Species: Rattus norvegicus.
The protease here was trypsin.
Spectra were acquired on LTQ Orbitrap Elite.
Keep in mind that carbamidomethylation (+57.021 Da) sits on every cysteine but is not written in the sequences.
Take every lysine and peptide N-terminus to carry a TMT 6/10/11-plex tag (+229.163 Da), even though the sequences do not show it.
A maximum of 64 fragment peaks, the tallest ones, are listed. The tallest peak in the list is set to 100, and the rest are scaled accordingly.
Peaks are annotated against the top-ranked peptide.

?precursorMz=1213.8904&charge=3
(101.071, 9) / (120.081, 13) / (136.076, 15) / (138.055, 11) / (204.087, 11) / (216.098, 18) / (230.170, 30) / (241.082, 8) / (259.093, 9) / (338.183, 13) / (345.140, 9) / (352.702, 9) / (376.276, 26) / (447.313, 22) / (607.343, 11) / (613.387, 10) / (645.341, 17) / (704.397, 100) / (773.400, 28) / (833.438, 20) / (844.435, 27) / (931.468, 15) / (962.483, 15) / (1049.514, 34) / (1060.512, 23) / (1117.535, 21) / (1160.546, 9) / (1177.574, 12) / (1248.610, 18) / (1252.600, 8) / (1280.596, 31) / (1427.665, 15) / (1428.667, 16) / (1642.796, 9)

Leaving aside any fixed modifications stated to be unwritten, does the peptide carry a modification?
Nope.

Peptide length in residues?
Peptide length = 28 residues.

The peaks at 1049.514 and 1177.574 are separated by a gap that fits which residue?
Gap of 128.060 observed, consistent with residue mass 128.059 for glutamine (Q).

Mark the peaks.
101.07 is Q immonium, 120.08 is F immonium, 136.08 is Y immonium, 216.10 is internal-SQ, 230.17 is cleaved tag, 241.08 is internal-EE-H2O, 259.09 is internal-EE, 345.14 is internal-SQE, 352.70 is y4++, 376.28 is y1+, 447.31 is y2+, 607.34 is y3+, 645.34 is b4+, 704.40 is y4+, 773.40 is b5+, 833.44 is y5+, 844.44 is b6+, 931.47 is b7+, 962.48 is y6+, 1049.51 is y7+, 1060.51 is b8+, 1117.54 is b9+, 1160.55 is y8-NH3+, 1177.57 is y8+, 1248.61 is y9+, 1252.60 is a10+, 1280.60 is b10+, 1427.67 is b11+, 1428.67 is b11+ iso1

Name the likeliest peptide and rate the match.
EGTQQASEGYFSQSQEEEFAQSEEPCAK
Conf.: very strong
Close rivals: n/a

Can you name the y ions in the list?
y1, y2, y3, y4, y5, y6, y7, y8 and y9.

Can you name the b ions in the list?
b4, b5, b6, b7, b8, b9, b10 and b11.

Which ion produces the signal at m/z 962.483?
The identity of the m/z 962.483 peak is y6+: the last 6 residues (EEPCAK), charge 1+.

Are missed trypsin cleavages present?
Zero.